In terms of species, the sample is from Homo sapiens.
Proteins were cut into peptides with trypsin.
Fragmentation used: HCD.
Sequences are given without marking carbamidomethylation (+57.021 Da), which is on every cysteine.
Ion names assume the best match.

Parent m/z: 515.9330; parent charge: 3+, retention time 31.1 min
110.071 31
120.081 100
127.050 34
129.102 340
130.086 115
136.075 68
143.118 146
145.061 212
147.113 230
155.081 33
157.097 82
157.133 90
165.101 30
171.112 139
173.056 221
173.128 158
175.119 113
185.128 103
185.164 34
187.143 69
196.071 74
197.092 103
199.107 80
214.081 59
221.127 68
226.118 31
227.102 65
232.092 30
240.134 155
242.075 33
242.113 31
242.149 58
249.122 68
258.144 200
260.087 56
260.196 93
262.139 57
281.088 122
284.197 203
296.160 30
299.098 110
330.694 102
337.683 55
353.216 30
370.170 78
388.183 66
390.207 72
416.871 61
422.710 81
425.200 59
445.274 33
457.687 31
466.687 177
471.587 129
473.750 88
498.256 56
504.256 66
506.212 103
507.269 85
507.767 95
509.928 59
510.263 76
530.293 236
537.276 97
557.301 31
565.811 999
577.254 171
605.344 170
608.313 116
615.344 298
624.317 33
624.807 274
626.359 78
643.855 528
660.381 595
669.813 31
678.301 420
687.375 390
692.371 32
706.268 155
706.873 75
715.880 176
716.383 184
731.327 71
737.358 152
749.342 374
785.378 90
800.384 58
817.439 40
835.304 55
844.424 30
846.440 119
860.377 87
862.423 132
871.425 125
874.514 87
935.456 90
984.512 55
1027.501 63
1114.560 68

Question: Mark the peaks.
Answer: y1 = 147.11; y2 = 260.20; y4 = 445.27; y8++ = 473.75; y9++ = 530.29; y10++ = 565.81; y11++ = 615.34; y12++ = 643.86; y13++ = 687.38; y14++ = 715.88; b2 = 173.06; b3 = 260.09; y1-H2O = 129.10; y1-NH3 = 130.09; y14-H2O++ = 706.87; b3-H2O = 242.08; b4-H2O = 299.10; a2 = 145.06; a3 = 232.09; precursor-H2O+++ = 509.93; precursor-NH3+++ = 510.26; int VAL = 284.20; y14++ isotope = 716.38

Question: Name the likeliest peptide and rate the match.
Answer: N(deam)GSGVALERSEANIK
Certainty: 99%

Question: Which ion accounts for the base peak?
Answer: The signal at m/z 565.811 corresponds to y10++, namely the last 10 residues (ALERSEANIK), charge 2+.

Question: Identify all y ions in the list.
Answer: y1, y2, y4, y8, y9, y10, y11, y12, y13 and y14.

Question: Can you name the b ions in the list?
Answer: b2 and b3.